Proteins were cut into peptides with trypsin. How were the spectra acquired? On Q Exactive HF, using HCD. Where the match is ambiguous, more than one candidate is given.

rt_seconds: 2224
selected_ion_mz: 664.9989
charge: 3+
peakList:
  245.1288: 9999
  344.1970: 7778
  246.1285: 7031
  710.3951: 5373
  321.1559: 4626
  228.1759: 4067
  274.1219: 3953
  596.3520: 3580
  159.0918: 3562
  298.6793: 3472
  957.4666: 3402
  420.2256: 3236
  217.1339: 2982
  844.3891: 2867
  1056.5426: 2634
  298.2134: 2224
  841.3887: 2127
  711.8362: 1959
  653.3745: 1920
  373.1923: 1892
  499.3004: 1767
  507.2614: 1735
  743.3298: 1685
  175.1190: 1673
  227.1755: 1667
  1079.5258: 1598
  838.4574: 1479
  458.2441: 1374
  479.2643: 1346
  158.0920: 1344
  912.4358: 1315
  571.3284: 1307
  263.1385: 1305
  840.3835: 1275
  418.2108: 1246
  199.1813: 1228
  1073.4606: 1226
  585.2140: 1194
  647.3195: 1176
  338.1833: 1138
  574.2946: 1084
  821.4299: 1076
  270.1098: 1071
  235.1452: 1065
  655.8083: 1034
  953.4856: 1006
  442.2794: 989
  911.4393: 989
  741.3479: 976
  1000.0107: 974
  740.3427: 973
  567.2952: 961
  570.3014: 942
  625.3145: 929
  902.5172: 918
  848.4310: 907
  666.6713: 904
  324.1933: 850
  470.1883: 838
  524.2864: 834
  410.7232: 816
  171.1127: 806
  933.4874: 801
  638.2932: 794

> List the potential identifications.
LLALC[Carbamidomethyl]PGDAEDQGGPGGPLR
Posterior probability: 0.98

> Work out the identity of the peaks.
  710.3951 y8
  596.3520 y6
  298.6793 y6^2
  298.2134 b3
  711.8362 y15^2
  653.3745 y7
  499.3004 y5
  175.1190 y1
  227.1755 b2
  838.4574 y9
  458.2441 int LALC[Carbamidomethyl]
  158.0920 y1-NH3
  571.3284 b5
  199.1813 a2
  585.2140 int PGDAED
  821.4299 y9-NH3
  270.1098 int PGD
  953.4856 y10
  442.2794 y4
  470.1883 int PGDAE

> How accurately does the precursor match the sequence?
Taking 664.9984 as the calculated m/z, the error equals +0.7 ppm.

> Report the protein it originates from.
Muellerian-inhibiting factor (AMH, A0A3Q2I882), residues 467 to 486; it is shared, with other genes numbering 1.

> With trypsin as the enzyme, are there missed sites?
No, none.

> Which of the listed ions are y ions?
y1, y4, y5, y6, y7, y8, y9, y10 and y15.